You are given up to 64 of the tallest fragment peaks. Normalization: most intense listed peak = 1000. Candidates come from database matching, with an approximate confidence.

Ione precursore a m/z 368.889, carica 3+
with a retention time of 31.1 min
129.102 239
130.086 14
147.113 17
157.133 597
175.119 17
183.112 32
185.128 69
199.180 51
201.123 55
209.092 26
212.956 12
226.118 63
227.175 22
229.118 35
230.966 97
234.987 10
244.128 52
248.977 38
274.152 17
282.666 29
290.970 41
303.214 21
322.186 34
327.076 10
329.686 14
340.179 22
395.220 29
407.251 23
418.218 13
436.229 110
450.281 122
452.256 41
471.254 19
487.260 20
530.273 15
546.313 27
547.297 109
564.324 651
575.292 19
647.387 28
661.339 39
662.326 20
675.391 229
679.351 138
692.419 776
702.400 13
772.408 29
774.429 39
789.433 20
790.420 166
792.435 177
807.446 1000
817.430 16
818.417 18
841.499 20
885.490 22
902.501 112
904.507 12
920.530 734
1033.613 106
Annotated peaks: 129.10 -> y1-H2O, 130.09 -> y1-NH3, 147.11 -> y1, 157.13 -> a2, 185.13 -> b2, 199.18 -> internal-IL-CO, 201.12 -> internal-LD-CO, 227.18 -> internal-IL, 229.12 -> internal-LD, 244.13 -> internal-DK, 274.15 -> y4-NH3++, 282.67 -> y4++, 303.21 -> y2, 395.22 -> y6-H2O++, 418.22 -> internal-NFR, 450.28 -> y3, 452.26 -> y7-NH3++, 471.25 -> internal-LDKN, 546.31 -> y4-H2O, 547.30 -> y4-NH3, 564.32 -> y4, 675.39 -> y5-NH3, 692.42 -> y5, 789.43 -> y6-H2O, 790.42 -> y6-NH3, 807.45 -> y6, 920.53 -> y7, 1033.61 -> y8
Candidate: AILDKNFRK [99%]
Source protein: General transcription factor 3C polypeptide 3 (GTF3C3, Q9Y5Q9); Protein positions: 676-684; Taxon: Homo sapiens; Observed mass: 1103.645 Da

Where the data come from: In terms of species, the sample is from Homo sapiens. Experimental condition: strain: Jurkat; material: cells; health: T-cell acute lymphoblastic leukemia; treatment: lysis with Triton X-100; dose: 0.113% (w/v); detergent concentration: high relative to critical micelle concentration; extract: HLA class I immunoprecipitation (W6/32); fraction: pooled odd fractions. Measurement was carried out with no protease digestion. MS/MS acquired on Orbitrap Fusion Lumos.